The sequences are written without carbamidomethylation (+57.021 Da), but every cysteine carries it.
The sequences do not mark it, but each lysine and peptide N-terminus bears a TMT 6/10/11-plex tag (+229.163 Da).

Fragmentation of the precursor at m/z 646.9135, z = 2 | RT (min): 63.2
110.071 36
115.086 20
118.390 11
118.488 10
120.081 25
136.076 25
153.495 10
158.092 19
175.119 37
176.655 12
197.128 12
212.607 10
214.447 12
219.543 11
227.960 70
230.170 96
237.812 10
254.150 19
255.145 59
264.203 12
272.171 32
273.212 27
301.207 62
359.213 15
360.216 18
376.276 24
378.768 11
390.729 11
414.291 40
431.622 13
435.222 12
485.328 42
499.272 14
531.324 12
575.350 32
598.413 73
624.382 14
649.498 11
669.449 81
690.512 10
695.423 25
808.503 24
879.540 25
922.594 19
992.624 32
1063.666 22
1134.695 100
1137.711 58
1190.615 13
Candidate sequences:
1. ALAIAPVGVPR (prob. 0.99)
Backbone bonds with an ion: 8 of 10 | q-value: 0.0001 | Order not shown by the fragments: P6-G8
Assignments: y1-NH3+ (158.092), y1+ (175.119), int. PV (197.128), whole tag (230.170), int. PVG (254.150), y2-NH3+ (255.145), y2+ (272.171), a1+ (273.212), b1+ (301.207), b2+ (414.291), b3+ (485.328), b4+ (598.413), y6+ (624.382), b5+ (669.449), y7+ (695.423), y8+ (808.503), y9+ (879.540), b8+ (922.594), y10+ (992.624)

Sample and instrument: Taxon: Drosophila melanogaster. Digestion was done with trypsin. Peptides were fragmented with HCD and the spectra were recorded on Orbitrap Fusion.